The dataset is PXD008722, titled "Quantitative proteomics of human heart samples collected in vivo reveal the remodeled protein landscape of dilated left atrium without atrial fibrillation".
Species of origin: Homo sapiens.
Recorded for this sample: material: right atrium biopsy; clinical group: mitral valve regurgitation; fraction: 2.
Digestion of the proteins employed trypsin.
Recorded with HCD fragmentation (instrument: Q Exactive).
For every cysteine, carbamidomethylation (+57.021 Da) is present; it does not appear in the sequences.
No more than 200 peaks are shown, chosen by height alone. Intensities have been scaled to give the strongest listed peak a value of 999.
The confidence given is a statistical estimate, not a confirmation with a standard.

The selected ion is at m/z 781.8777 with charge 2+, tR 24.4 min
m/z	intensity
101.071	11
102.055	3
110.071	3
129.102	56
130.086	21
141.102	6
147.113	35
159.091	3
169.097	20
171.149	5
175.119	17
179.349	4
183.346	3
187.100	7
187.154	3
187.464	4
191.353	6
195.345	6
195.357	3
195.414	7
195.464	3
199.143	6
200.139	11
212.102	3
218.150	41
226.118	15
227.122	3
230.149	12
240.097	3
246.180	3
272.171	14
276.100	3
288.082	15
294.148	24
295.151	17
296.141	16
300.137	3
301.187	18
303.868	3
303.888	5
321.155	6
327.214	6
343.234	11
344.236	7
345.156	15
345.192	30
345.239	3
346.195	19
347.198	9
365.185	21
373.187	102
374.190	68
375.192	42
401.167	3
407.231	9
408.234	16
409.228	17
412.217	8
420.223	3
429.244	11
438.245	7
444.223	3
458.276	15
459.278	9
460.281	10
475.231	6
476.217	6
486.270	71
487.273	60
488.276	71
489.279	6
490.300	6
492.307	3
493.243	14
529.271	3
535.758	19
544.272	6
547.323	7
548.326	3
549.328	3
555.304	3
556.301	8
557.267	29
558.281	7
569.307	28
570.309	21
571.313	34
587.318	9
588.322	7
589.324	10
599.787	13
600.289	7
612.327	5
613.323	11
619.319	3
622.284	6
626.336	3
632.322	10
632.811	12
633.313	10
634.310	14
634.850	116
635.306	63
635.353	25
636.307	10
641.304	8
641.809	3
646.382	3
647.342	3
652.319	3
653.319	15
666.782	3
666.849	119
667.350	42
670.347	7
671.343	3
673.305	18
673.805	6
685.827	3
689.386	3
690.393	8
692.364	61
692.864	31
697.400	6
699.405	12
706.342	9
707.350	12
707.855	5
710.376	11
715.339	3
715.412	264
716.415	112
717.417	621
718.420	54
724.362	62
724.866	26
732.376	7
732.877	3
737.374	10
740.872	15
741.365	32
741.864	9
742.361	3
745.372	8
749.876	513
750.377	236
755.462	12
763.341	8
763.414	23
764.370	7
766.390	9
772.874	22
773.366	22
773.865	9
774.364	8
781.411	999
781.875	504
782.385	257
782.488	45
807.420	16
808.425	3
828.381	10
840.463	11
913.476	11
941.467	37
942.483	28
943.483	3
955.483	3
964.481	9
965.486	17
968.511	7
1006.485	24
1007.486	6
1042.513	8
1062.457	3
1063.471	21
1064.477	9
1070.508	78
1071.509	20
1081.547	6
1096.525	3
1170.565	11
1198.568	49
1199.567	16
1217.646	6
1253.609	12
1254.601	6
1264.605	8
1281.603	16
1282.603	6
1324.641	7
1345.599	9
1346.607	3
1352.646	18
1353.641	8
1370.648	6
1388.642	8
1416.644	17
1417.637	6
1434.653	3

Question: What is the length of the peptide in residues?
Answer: A total of 14 residues.

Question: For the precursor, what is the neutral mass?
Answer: 1561.741 Da. Working: subtract the proton mass 1.00728 from the m/z, then multiply by 2.

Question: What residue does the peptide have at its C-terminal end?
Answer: It is lysine (K).

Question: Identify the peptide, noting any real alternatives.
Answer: DN[Deamidated]GIRPSSLEQM[Oxidation]AK
Certainty: very high

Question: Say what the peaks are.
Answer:
mz,ion
749.876,parent-CH4SO^2+
781.875,parent^2+
750.377,parent-CH4SO^2+ 13C
666.849,y12^2+
634.850,y12-CH4SO^2+
1070.508,b10
724.362,y13^2+
692.364,y13-CH4SO^2+
129.102,y1-H2O
1198.568,b11
667.350,y12^2+ 13C
218.150,y2
941.467,b9
147.113,y1
692.864,y13-CH4SO^2+ 13C
557.267,b5
942.483,y9-CH4SO
724.866,y13^2+ 13C
635.353,y12-CH4SO^2+ 13C
1006.485,y9
772.874,parent-H2O^2+
365.185,y3
130.086,y1-NH3
1071.509,b10 13C
535.758,b10^2+
1352.646,b13-CH4SO
673.305,b12^2+
301.187,y3-CH4SO
1416.644,b13
1281.603,b12-CH4SO
1199.567,b11 13C
288.082,b3
493.243,y4
599.787,b11^2+
913.476,a9
429.244,y4-CH4SO
1170.565,a11
101.071,imm(Q)
200.139,y2-H2O
828.381,b8
1345.599,b12
1353.641,b13-CH4SO 13C
1388.642,a13
1042.513,a10
600.289,b11^2+ 13C
476.217,y4-NH3
1007.486,y9 13C
1417.637,b13 13C
475.231,y4-H2O
673.805,b12^2+ 13C
1282.603,b12-CH4SO 13C
622.284,y5
1346.607,b12 13C
529.271,a5
943.483,y9-CH4SO 13C
102.055,imm(E)
401.167,b4

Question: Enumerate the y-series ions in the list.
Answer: y1, y2, y3, y4, y5, y9, y12 and y13.

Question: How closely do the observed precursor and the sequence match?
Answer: Using the theoretical m/z of 781.8776, one obtains an error of +0.1 ppm.

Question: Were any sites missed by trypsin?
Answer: Missed cleavages: none.

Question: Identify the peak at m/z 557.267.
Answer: Ion: b5. m/z: 557.267. Corresponds to the first 5 residues (DNGIR), charge 1+.